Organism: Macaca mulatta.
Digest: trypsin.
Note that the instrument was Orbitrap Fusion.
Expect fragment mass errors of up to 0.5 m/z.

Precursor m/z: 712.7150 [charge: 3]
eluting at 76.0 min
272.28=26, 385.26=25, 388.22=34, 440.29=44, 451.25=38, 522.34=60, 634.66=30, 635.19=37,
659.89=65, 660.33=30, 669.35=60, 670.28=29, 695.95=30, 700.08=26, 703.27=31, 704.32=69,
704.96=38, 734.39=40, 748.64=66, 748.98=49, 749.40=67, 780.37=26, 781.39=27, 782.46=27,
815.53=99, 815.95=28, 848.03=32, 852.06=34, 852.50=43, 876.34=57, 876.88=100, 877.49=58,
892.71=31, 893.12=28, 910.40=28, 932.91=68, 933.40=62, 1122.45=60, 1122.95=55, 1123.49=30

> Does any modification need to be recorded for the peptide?
Yes. On the peptide: a TMTpro tag on the N-terminus.

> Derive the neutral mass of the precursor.
The value is 2135.123 Da, the product of (m/z − 1.00728) and 3.

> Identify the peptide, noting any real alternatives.
[+304.2071]-LSSTSSEETQLFHIPR
Certainty: very high

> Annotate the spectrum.
- b13++, 876.88
- b14++, 932.91
- y5+, 669.35
- y4+, 522.34
- b11++, 734.39
- y10++, 635.19
- y5+ iso1, 670.28
- y7+, 910.40
- b5+, 780.37
- y2+, 272.28
- y3+, 385.26

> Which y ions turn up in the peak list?
y2, y3, y4, y5, y7 and y10.

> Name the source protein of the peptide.
Prominin 2 (PROM2, A0A5F8ALX6), residues 813 to 828 (shared; other genes: 1).

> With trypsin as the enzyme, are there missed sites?
No missed sites.